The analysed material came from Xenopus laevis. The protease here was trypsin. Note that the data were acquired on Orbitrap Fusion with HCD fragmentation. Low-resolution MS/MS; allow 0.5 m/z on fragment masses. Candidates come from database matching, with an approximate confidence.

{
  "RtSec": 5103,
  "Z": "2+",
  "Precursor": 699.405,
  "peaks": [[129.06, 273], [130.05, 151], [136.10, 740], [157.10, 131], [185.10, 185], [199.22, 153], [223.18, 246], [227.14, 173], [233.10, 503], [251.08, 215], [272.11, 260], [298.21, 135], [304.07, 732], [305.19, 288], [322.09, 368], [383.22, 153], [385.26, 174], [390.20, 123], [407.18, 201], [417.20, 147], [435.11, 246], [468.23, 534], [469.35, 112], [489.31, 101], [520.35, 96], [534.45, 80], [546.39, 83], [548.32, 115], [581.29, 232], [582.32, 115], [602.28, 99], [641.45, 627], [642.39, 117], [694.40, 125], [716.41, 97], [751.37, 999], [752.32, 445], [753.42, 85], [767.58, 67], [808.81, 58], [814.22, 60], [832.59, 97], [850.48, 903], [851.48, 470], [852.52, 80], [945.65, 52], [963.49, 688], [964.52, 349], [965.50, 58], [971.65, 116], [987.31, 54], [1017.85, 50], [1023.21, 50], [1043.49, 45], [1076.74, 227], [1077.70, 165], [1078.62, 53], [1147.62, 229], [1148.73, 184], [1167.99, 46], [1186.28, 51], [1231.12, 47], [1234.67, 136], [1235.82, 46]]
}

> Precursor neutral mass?
The neutral mass is 1396.795 Da, from (m/z − 1.00728) × 2.

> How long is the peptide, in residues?
A total of 13 residues.

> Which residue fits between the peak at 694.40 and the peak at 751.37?
They sit 56.97 apart, and that matches glycine (G) (residue mass 57.02).

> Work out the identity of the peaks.
751.37 y7, 850.48 y8, 304.07 b3-H2O, 963.49 y9, 468.23 y4, 233.10 b2-H2O, 851.48 y8 isotope, 752.32 y7 isotope, 322.09 b3, 964.52 y9 isotope, 305.19 y3, 129.06 y1-H2O, 223.18 a2, 435.11 b4, 581.29 y5, 1147.62 y11, 1076.74 y10, 251.08 b2, 407.18 a4, 1148.73 y11 isotope, 1077.70 y10 isotope, 417.20 b4-H2O, 1234.67 y12, 694.40 y6, 582.32 y5 isotope, 548.32 b5, 469.35 y4 isotope, 520.35 a5, 945.65 y9-H2O, 1235.82 y12 isotope

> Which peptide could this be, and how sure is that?
- YSALLVGIIYGTK	firm, 99%